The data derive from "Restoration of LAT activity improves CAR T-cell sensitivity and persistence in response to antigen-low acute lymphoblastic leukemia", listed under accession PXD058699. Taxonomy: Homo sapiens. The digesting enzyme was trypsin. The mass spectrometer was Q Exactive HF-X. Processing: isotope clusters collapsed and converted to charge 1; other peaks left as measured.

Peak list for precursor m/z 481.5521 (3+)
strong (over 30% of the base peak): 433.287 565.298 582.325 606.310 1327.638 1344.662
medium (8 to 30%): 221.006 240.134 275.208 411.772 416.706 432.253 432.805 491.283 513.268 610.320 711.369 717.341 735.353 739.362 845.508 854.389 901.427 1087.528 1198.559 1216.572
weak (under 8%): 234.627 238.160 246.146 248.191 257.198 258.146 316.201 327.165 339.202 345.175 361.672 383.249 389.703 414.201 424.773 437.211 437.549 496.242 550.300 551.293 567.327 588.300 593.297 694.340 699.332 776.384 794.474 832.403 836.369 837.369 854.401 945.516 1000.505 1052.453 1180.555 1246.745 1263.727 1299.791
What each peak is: 606.310 (y_5), 717.341 (y_6-18), 1198.559 (b_11-98), 735.353 (y_6), 491.283 (y_4), 275.208 (y_2), 901.427 (y_8-98), 739.362 (b_7-98), 1087.528 (y_10-98), 1216.572 (y_11-98), 240.134 (b_2-18), 610.320 (b_6-98), 416.706 (y_7(2+)), 513.268 (b_5-98), 854.389 (b_8-98), 1000.505 (y_9-98), 246.146 (y_4(2+)), 588.300 (y_5-18), 832.403 (y_7), 258.146 (b_2), 345.175 (b_3), 327.165 (b_3-18), 257.198 (y_2-18)
Possible peptides: {"KESVS[+79.9663]PEDSEKK": 0.98}
Modifications: phosphorylation on S5 | Molecular formula: C56H96N15O27P | Calculated mass: 1441.6338 Da | Mass error: +0.5 ppm | Intensity explained: 38% | Backbone bonds with an ion: 7 of 11 | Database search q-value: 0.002 | From protein: Replication factor C subunit 1 (RFC1, P35251) | Residues: 364-375